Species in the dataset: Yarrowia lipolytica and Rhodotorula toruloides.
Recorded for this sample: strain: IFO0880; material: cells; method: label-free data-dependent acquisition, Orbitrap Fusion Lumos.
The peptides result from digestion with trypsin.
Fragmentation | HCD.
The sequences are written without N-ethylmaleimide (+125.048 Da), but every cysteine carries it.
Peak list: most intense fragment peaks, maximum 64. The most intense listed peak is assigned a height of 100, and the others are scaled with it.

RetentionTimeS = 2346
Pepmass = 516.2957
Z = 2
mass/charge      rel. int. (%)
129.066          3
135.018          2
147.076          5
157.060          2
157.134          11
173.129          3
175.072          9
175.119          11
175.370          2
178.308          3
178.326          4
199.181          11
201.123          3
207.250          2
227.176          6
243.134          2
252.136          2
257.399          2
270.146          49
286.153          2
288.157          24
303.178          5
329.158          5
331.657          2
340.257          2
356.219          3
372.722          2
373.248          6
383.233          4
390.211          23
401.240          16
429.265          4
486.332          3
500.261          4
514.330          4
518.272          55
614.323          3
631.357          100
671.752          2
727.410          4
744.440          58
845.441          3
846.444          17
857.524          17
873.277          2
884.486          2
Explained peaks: y1+ (175.119), y2+ (303.178), y3+ (390.211), y4+ (518.272), y5+ (631.357), y6+ (744.440), y6++ (372.722), y7+ (857.524), y7++ (429.265), b2+ (175.072), b3+ (288.157), b4+ (401.240), b5+ (514.330), y2-NH3+ (286.153), y4-H2O+ (500.261), y5-NH3+ (614.323), y6-NH3+ (727.410), b2-H2O+ (157.060), b3-H2O+ (270.146), b4-H2O+ (383.233), a2+ (147.076), a4+ (373.248), a5+ (486.332), int. SL-CO (173.129), int. LL-CO (199.181), int. SL (201.123), int. LL (227.176)
Peptide: SSLLLQSQR (0.99)
Precursor mass error: -0.3 ppm | Share of listed intensity explained: 86% | Cleavages seen: 7 of 8 | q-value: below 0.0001 | Precursor neutral mass: 1030.577 Da | Specificity: one end was not made by the enzyme | Order not shown by the fragments: none